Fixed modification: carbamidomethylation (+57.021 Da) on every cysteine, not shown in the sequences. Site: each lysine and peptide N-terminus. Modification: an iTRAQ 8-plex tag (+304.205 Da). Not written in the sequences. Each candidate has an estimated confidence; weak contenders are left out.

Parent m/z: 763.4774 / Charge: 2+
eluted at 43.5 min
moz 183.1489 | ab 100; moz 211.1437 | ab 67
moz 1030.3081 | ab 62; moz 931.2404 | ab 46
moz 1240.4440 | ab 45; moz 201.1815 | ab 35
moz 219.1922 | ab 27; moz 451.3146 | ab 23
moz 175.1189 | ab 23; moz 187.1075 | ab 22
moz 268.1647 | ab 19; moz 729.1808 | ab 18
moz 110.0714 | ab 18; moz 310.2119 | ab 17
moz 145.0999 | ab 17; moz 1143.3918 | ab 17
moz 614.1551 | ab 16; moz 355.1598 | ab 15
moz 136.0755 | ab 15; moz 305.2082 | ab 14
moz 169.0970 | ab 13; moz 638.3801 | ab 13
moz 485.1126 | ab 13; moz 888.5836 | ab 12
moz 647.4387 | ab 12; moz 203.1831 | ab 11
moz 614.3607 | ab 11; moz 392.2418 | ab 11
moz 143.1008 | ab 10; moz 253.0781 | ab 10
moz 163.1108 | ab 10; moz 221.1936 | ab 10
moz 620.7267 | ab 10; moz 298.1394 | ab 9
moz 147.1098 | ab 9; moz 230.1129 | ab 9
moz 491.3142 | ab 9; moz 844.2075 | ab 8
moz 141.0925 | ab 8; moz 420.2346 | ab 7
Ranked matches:
1) SVFPIINK [probable, 90%]
Modifications: only the fixed ones
Calculated mass: 1524.9489 Da
Precursor error: -5.7 ppm
Share of listed intensity explained: 8%
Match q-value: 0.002
Species: Penaeus vannamei
Stretches of unproven order: P4-N7
Matched peaks:
mz,ion
392.2418,b1
451.3146,y1
491.3142,b2
638.3801,b3
888.5836,y5

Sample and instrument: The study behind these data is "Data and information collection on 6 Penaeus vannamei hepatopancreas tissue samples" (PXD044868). The origin of the sample is Penaeus vannamei. Experimental condition: material: hepatopancreas; treatment: white spot syndrome virus infection; time: 12 h post infection. Digest: trypsin. Acquisition was done on Q Exactive HF.